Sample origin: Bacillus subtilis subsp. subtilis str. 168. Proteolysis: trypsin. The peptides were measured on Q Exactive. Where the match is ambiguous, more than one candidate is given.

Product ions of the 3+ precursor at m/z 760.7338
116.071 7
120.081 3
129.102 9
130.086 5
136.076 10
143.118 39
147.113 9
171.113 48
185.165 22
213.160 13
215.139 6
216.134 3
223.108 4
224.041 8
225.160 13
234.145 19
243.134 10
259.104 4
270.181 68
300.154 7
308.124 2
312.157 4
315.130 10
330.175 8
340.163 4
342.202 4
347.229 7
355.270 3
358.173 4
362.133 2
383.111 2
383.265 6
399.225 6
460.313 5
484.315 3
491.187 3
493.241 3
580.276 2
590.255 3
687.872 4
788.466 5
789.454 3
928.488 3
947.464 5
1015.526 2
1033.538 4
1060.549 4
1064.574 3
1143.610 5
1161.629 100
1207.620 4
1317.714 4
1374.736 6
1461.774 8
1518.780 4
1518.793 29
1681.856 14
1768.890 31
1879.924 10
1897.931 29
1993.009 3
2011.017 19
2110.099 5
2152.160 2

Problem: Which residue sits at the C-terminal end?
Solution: K, that is, lysine.

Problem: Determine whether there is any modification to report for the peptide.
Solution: No, none.

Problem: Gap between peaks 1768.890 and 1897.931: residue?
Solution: The gap amounts to 129.041; the matching residue is glutamate (E) at residue mass 129.043.

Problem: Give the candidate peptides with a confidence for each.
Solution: GIVIESYGSGGVPFEGRDILSK (almost certain, 99%)

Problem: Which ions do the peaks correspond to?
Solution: 1161.629 (y10); 270.181 (b3); 171.113 (b2); 143.118 (a2); 1768.890 (y17); 1897.931 (y18); 1518.793 (y15); 185.165 (internal IV-CO); 234.145 (y2); 2011.017 (y19); 1681.856 (y16); 213.160 (internal IV); 136.076 (imm. Y); 1879.924 (y18-H2O); 243.134 (internal IE); 147.113 (y1); 129.102 (y1-H2O); 1461.774 (y14); 347.229 (y3); 215.139 (internal IE-CO); 383.265 (b4); 1374.736 (y13); 1143.610 (y10-H2O); 460.313 (y4); 788.466 (y7); 2110.099 (y20); 130.086 (y1-NH3); 259.104 (internal GSGG); 1317.714 (y12); 687.872 (y13^2); 342.202 (internal VIE); 120.081 (imm. F); 355.270 (a4); 1993.009 (y19-H2O); 1064.574 (y9); 216.134 (y2-H2O); 308.124 (internal SYG)

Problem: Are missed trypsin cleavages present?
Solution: 1, located after R17.

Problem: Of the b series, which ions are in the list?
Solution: b2, b3 and b4.